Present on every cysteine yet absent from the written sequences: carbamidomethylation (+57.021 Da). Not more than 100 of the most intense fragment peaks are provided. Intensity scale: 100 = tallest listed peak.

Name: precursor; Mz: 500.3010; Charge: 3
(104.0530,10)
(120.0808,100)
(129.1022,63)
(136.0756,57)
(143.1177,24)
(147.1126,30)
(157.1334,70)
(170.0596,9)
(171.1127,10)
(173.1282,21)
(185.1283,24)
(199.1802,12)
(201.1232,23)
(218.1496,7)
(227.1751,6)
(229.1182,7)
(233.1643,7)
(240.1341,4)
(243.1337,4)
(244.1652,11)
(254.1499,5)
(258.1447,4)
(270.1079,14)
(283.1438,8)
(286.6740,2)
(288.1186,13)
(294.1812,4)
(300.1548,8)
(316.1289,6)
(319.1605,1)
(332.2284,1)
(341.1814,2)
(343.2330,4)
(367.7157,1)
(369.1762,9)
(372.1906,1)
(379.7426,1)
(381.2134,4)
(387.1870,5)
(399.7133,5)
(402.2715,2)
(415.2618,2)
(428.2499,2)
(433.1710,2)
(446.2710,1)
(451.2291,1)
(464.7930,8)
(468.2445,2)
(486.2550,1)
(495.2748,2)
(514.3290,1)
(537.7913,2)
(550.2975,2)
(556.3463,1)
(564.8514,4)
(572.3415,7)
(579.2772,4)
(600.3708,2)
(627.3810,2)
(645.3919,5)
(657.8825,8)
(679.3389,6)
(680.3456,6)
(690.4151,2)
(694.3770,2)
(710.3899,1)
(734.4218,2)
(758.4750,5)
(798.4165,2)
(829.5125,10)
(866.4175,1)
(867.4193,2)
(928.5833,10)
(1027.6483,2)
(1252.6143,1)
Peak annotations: [(147.1126, "y1 +K"), (218.1496, "y2 +A"), (402.2715, "y4 +AL"), (645.3919, "y6 +KD"), (758.4750, "y7 +I"), (379.7426, "y7++"), (829.5125, "y8 +A"), (415.2618, "y8++"), (928.5833, "y9 +V"), (464.7930, "y9++"), (1027.6483, "y10 +V"), (514.3290, "y10++"), (564.8514, "y11++ +T"), (600.3708, "y12++ +A"), (657.8825, "y13++ +D"), (185.1283, "b2 +AL"), (300.1548, "b3 +D"), (129.1022, "y1-H2O"), (201.1232, "y2-NH3"), (627.3810, "y6-H2O"), (157.1334, "a2"), (270.1079, "internal DAT-H2O"), (288.1186, "internal DAT"), (387.1870, "internal DATV"), (428.2499, "internal AIKD")]
Peptide candidates:
#1 ALDATVVAIKDALAK [secure, 99%]
Modifications: none; Chemical formula: C67H119N17O21; Error: +3.0 ppm; Matched intensity: 45%; Bonds covered: 11 of 14; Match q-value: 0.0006

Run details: The peptides result from digestion with trypsin. Instrument = Q Exactive HF.